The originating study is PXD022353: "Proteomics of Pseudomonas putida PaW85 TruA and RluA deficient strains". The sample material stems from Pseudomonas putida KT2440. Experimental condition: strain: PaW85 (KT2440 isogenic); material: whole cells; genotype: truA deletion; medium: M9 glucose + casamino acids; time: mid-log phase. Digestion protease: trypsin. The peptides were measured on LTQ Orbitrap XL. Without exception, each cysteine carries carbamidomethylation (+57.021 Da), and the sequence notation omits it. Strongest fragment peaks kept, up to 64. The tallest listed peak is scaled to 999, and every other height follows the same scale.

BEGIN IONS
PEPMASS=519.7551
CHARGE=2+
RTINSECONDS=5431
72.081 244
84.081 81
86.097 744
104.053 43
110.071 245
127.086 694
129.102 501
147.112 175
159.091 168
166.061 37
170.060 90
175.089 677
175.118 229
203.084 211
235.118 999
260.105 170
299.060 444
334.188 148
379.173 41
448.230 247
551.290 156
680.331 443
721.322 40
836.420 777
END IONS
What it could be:
1. AMGVETFQR (99%)
Chemical formula: C44H71N13O14S
Cleavages seen: 5 of 8
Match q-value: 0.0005
Organism: Pseudomonas putida
Identified fragments: y7+ = 836.42, a2+ = 175.09, y5+ = 680.33, V immonium = 72.08, y1+ = 175.12, b2+ = 203.08, b3+ = 260.11, y4+ = 551.29, M immonium = 104.05